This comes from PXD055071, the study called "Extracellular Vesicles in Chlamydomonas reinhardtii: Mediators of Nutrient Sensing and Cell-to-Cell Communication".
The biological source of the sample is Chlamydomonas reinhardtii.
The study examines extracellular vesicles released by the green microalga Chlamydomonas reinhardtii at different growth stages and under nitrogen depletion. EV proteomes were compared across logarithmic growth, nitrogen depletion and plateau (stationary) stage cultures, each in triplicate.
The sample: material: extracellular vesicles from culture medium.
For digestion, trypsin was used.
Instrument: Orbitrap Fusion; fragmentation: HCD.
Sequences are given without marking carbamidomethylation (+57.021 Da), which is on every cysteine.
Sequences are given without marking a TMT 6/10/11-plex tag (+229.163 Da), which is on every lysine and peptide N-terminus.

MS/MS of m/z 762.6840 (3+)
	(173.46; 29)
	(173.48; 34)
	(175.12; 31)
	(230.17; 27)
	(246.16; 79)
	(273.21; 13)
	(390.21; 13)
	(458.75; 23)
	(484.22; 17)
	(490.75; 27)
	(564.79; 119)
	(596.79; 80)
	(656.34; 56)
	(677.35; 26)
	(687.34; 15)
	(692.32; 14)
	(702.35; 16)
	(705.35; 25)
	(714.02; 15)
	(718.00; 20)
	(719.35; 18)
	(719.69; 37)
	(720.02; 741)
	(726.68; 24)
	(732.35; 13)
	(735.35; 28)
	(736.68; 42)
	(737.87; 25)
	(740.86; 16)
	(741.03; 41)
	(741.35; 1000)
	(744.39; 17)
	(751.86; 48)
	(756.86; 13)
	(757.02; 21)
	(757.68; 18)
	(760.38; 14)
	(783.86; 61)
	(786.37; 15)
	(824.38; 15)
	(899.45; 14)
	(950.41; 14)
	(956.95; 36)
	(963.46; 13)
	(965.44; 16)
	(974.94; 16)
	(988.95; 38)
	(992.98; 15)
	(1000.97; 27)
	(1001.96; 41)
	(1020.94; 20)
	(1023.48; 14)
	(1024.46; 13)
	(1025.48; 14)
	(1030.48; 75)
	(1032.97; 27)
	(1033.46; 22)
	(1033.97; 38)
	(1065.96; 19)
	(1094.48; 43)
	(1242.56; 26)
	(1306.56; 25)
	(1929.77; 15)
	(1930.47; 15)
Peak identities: p-CH4SO(3+) = 741.35; b8(2+) = 596.79; y2 = 246.16; y10-CH4SO = 1030.48; b12(2+) = 783.86; y6-CH4SO = 656.34; y10 = 1094.48; y1 = 175.12; tag ion = 230.17; b6(2+) = 490.75; y12-CH4SO = 1242.56; b4 = 677.35; y12 = 1306.56; b16(2+) = 1020.94; b11(2+) = 719.35; b5 = 824.38; b1 = 390.21; b6-NH3 = 963.46
Leading candidate: CSSLM[Oxidation]RPDGSTEPM[Oxidation]TEAR - 90%
Theoretical neutral mass: 2285.0289 Da
Backbone bonds with an ion: 9 of 17
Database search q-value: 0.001
Protein's organism: Chlamydomonas reinhardtii
Observed mass: 2285.030 Da
Stretches of unproven order: S2-L4, P7-D8, G9-T11, P13-E16